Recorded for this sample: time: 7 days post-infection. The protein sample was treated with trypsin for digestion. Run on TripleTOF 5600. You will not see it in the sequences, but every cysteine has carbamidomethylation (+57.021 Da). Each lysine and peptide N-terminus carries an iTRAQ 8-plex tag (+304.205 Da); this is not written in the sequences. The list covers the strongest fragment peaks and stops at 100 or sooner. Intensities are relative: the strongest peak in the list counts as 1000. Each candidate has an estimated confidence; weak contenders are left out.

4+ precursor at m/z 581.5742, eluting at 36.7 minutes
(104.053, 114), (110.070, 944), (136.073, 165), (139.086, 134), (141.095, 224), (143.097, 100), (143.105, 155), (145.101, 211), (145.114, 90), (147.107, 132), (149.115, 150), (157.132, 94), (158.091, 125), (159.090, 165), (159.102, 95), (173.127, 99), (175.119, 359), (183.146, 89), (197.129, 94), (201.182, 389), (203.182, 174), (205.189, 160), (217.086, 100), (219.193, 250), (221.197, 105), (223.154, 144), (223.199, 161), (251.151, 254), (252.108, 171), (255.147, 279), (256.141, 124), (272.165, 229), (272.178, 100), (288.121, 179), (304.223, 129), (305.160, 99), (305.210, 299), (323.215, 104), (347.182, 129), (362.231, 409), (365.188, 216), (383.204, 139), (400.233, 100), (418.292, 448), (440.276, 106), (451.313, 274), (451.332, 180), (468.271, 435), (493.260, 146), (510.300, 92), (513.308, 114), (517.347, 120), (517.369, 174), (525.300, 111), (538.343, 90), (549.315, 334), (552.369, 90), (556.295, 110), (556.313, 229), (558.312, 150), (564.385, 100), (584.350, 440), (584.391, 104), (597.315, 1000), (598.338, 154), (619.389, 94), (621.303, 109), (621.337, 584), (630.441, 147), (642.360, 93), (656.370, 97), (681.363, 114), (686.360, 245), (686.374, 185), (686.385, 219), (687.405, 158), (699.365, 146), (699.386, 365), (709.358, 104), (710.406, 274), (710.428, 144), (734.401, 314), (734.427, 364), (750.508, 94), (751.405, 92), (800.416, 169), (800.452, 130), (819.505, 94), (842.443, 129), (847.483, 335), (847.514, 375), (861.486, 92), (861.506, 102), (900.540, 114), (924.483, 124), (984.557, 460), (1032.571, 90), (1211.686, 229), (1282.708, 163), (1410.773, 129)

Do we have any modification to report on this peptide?
No modifications to list.

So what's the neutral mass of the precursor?
The neutral mass is 2322.268 Da, from (m/z − 1.00728) × 4.

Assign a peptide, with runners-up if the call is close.
GMQLLHINAQLTDALQPR
Confidence in the match: confident
Close rivals: none in contention

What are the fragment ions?
104.053 is imm M | 110.070 is imm H | 158.091 is y(1)-NH3 | 175.119 is y(1) | 255.147 is y(2)-NH3 | 305.210 is intact tag | 362.231 is b(1) | 383.204 is y(3)-NH3 | 400.233 is y(3) | 513.308 is y(4) | 549.315 is b(7)++ | 584.350 is y(5) | 621.337 is b(3) | 681.363 is y(6)-H2O | 699.386 is y(6) | 734.427 is b(4) | 800.416 is y(7) | 819.505 is a(5) | 847.514 is b(5) | 861.486 is b(13)-H2O++ | 984.557 is b(6) | 1211.686 is b(8) | 1282.708 is b(9) | 1410.773 is b(10)

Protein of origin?
Gamma-interferon-inducible lysosomal thiol reductase (IFI30, A0ABI8AEH2), residues 182 to 199.

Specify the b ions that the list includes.
b1, b3, b4, b5, b6, b7, b8, b9 and b10.

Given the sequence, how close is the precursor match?
Since the calculated m/z is 581.5769, the error works out to -4.6 ppm.

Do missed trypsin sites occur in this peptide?
None were missed.